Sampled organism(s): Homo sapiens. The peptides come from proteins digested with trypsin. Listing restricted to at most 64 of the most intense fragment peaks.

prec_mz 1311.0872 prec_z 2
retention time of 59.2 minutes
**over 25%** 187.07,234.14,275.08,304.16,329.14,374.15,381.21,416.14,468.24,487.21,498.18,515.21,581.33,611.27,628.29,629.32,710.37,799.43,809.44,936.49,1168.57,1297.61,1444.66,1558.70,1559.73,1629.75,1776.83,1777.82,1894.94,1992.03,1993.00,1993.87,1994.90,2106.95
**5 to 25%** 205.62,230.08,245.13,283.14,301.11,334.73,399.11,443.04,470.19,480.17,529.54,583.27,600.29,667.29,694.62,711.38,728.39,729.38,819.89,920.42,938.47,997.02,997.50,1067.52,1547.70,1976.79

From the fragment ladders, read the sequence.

With m/z 1311.0872 and charge 2+, the precursor has a neutral mass of 2620.160 Da.

y-ion ladder, read starting at the C-terminus, from H2O plus a proton (19.018):
y2 234.14: +215.12 = a gap, perhaps K + S
y3 381.21: +147.07 = F
y4 468.24: +87.03 = S
y5 581.33: +113.09 = L/I
y6 710.37: +129.04 = E
y7 809.44: +99.07 = V
y8 938.47: +129.03 = E
y9 1067.52: +129.05 = E
y10 1168.57: +101.05 = T
y11 1297.61: +129.04 = E
y12 1444.66: +147.05 = F
y13 1558.70: +114.04 = N
y14 1629.75: +71.05 = A
y15 1776.83: +147.08 = F
y17 1993.87: +217.04 = a gap, perhaps C(+57.02) + G
y18 2106.95: +113.08 = L/I
Remaining mass between the last y ion and MH+: 514.22 = a gap of unknown composition

The b ions, taken from the N-terminus, build up from a proton (1.007):
b(n) 187.07: +186.06 = a gap, perhaps W, or A + D, or E + G
b(n) 301.11: +114.04 = N
b(n) 416.14: +115.03 = D
b(n) 515.21: +99.07 = V
b(n) 628.29: +113.08 = L/I

These singly charged ions give only part of the sequence: [186.06 Da]NDVL[217.04 Da]FANFETEEVELSF[215.12 Da]. Leu and Ile weigh the same, so both are written L.

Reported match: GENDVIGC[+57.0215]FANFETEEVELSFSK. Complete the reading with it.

186.06 = GE (calculated 186.064)
217.04 = GC[+57.0215] (calculated 217.052)
215.12 = SK (calculated 215.127)
Whole peptide: calculated 2620.164 Da, measured 2620.160.

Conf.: 0.99
Fragment matches: 187.07 b2, 234.14 y2, 301.11 b3, 329.14 internal NDV, 381.21 y3, 399.11 b4-17, 416.14 b4, 468.24 y4, 487.21 a5, 498.18 b5-17, 515.21 b5, 581.33 y5, 600.29 a6, 611.27 b6-17, 628.29 b6, 710.37 y6, 809.44 y7, 938.47 y8, 1067.52 y9, 1168.57 y10, 1297.61 y11, 1444.66 y12, 1558.70 y13, 1629.75 y14, 1776.83 y15, 1777.82 y15 isotope, 1993.87 y17, 2106.95 y18